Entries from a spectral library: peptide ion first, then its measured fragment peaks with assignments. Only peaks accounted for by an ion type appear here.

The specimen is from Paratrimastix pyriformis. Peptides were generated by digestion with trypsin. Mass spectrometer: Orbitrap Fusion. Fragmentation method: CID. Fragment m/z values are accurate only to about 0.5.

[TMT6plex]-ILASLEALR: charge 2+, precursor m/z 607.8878
[175.18, 7] y1;[271.27, 6] y2-NH3;[315.31, 25] a1;[342.22, 8] y3-NH3;
[343.29, 42] b1;[359.29, 53] y3;[456.29, 32] b2;[527.37, 29] b3;
[596.33, 10] b4-H2O;[598.85, 28] parent-H2O^2+;[601.35, 6] y5;[614.38, 14] b4;
[688.37, 24] y6;[709.48, 9] b5-H2O;[727.50, 18] b5;[759.42, 40] y7;
[828.62, 6] a6;[856.59, 80] b6;[872.64, 100] y8;[927.65, 56] b7;
[1040.72, 25] b8
Estimated confidence: 0.99

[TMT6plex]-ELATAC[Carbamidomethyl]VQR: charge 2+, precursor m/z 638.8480
[286.11, 11] y2-NH3;[331.24, 18] a1;[359.22, 67] b1;[444.33, 11] a2;
[472.30, 40] b2;[473.27, 13] b2 M+1;[543.35, 47] b3;[562.30, 9] y4;
[626.45, 10] b4-H2O;[630.08, 100] parent-H2O^2+;[633.25, 11] y5;[644.35, 10] b4;
[697.40, 9] b5-H2O;[715.43, 27] b5;[734.35, 36] y6;[805.40, 62] y7;
[847.50, 8] a6;[875.41, 56] b6;[918.52, 79] y8;[974.49, 28] b7;
[1102.68, 37] b8
Estimated confidence: 0.99

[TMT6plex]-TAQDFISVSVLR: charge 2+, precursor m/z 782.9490
[331.20, 14] b1;[402.29, 17] b2;[645.15, 92] b4;[646.04, 13] b4 M+1;
[660.24, 27] y6;[773.94, 100] parent-H2O^2+;[792.40, 16] b5;[905.41, 16] b6;
[920.55, 86] y8;[974.42, 13] b7-H2O;[992.30, 15] b7;[1035.51, 20] y9;
[1163.74, 14] y10;[1234.74, 31] y11;[1390.79, 15] b11
Estimated confidence: 0.99